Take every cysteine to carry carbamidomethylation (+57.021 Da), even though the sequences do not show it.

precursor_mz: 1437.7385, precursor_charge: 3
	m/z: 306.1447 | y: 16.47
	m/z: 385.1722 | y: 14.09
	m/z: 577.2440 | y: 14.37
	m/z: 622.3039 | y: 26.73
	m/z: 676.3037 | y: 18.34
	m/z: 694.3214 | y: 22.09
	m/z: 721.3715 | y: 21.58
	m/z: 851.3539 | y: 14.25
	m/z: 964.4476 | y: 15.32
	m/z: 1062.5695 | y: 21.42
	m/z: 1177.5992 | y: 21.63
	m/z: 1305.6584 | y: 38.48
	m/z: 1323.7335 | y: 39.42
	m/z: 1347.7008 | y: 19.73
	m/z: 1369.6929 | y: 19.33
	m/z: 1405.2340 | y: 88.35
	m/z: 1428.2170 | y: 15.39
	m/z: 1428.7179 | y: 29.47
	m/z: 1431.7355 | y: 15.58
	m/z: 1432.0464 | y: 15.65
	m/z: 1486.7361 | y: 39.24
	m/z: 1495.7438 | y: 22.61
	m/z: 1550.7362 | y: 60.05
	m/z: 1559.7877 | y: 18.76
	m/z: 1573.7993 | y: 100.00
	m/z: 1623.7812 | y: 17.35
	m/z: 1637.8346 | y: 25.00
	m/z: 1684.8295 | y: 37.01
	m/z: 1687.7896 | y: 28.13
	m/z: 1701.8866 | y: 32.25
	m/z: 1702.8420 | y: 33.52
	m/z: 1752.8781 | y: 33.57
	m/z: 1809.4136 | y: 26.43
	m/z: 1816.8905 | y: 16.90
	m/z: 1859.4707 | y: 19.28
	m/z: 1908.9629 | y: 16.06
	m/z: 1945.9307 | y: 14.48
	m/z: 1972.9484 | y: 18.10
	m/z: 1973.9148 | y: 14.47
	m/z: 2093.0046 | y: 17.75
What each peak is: {"y6": 622.3039, "y7": 721.3715, "y10": 1062.5695, "y11": 1177.5992, "y13": 1347.7008, "y15": 1573.7993, "y17": 1816.8905, "y18": 1945.9307, "y19": 2093.0046, "y27^2": 1495.7438, "y28^2": 1559.7877, "y30^2": 1637.8346, "y32^2": 1752.8781, "y33^2": 1809.4136, "b3": 306.1447, "b7": 694.3214, "b24^2": 1305.6584, "b25^2": 1369.6929, "y16-NH3": 1684.8295, "y27-H2O^2": 1486.7361, "b6-H2O": 577.2440, "b7-H2O": 676.3037, "precursor-H2O^3": 1431.7355, "precursor-NH3^3": 1432.0464}
Hits:
  SFAMSAVITEGVKPTLSELEKFEDQPEGIDLEVVTESTGK (probable, 90%)
Molecular formula: C189H304N44O68S; Matched intensity: 58%; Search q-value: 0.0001; Protein: Transcription elongation factor SPT5 (SUPT5H, O00267); Species: Homo sapiens

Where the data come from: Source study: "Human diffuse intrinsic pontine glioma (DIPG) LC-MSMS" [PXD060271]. Organism of origin: Homo sapiens. Recorded for this sample: material: cells; extract: anti-Flag immunoprecipitation. Digest: trypsin. Setup: Q Exactive HF, HCD.